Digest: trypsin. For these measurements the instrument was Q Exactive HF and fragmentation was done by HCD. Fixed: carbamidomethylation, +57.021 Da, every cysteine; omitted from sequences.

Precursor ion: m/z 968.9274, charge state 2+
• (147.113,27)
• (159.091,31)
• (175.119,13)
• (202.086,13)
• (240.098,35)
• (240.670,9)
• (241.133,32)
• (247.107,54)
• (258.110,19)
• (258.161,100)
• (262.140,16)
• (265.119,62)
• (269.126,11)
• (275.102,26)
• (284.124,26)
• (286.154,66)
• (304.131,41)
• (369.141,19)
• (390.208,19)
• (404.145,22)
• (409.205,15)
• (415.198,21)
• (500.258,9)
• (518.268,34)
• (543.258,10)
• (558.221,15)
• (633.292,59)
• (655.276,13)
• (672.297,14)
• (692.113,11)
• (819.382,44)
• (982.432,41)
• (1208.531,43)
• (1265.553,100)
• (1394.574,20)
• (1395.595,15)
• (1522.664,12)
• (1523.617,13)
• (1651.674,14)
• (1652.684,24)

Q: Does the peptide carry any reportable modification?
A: No, none to report.

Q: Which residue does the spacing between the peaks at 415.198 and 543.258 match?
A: Here the gap is 128.060, a match for glutamine (Q) with its residue mass of 128.059.

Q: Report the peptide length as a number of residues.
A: 15 residues.

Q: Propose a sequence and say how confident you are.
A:
* WVEQEGPEYWDQNTR	99%

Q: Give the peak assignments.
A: 1265.553 = y10; 258.161 = a2; 286.154 = b2; 633.292 = y5; 819.382 = y6; 1208.531 = y9; 982.432 = y7; 240.098 = int(EQ-H2O); 518.268 = y4; 159.091 = imm W; 284.124 = int(EGP); 1652.684 = y13 isotope; 415.198 = b3; 1394.574 = y11; 390.208 = y3; 258.110 = int(EQ); 1651.674 = y13; 672.297 = b5; 175.119 = y1; 655.276 = b5-NH3; 1522.664 = y12; 543.258 = b4; 500.258 = y4-H2O